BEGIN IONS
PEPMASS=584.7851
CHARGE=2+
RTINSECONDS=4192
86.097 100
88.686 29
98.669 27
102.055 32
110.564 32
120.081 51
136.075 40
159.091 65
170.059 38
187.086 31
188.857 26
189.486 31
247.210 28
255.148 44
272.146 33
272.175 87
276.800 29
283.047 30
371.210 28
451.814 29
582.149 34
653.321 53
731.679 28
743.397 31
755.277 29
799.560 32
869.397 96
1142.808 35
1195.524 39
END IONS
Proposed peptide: WITDSEVYR (90%)
Mods: none; Monoisotopic mass: 1167.5560 Da; Intensity explained: 40%; Cleavages seen: 2 of 8; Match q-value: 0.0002; Taxon: Sparus aurata; Precursor neutral mass: 1167.556 Da; Residues the ladder does not order: W1-I2, T3-D4, S5-R9
Explained peaks: 86.097 (imm L/I), 869.397 (y7), 272.175 (a2), 159.091 (imm W), 653.321 (y5), 136.075 (imm Y), 102.055 (imm E)

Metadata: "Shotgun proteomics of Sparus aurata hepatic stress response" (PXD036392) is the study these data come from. The biological source of the sample is Sparus aurata. Sample details: material: liver; trial: overcrowding; time: 54 days. Proteins were digested with trypsin. Spectra from Q Exactive.